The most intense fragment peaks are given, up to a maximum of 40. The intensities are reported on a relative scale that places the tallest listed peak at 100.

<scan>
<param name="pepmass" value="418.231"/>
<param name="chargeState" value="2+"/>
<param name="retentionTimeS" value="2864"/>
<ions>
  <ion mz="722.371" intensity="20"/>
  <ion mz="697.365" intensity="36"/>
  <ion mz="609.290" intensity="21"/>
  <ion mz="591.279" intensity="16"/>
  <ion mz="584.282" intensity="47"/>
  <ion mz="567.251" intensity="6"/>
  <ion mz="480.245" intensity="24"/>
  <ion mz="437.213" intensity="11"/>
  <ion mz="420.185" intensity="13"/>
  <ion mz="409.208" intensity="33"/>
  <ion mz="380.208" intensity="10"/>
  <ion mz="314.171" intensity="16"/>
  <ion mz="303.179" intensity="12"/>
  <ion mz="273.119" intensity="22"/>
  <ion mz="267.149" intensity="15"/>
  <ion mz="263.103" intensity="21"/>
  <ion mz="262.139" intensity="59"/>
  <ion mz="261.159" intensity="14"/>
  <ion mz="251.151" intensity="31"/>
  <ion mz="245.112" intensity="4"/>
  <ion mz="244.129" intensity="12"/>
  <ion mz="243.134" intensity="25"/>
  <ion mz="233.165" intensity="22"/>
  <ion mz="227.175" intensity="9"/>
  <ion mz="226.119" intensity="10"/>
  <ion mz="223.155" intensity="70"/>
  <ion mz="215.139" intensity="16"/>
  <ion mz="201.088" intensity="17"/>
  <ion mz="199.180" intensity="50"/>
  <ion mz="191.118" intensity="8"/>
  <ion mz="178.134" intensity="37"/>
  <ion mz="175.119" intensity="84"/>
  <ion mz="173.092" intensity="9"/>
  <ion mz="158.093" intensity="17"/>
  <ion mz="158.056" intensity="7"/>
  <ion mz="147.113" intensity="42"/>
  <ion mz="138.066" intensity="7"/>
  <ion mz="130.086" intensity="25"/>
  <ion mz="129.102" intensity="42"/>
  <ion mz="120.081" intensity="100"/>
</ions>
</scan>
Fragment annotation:
147.113  y1
262.139  y2
409.208  y3
480.245  y4
609.290  y5
722.371  y6
227.175  b2
129.102  y1-18
130.086  y1-17
244.129  y2-18
245.112  y2-17
591.279  y5-18
199.180  a2
314.171  int(LEA)
120.081  imm(F)
Best hit: ILEAFDK
Estimated confidence: 99%
Modifications: none
Calculated monoisotopic mass: 834.4487 Da
Intensity explained: 45%
Cleavages seen: 6 of 6
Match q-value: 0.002

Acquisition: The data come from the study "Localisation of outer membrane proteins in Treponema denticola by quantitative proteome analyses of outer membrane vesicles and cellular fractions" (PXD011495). This sample is of Treponema denticola ATCC 35405 origin. Label-free proteomics of Treponema denticola outer membrane vesicles and cellular fractions to localise outer membrane proteins and lipoproteins. Whole cell samples are compared with other fractions across replicates. Sample conditions: strain: ATCC 35405. Protease for the digest: trypsin. Instrument used: Q Exactive.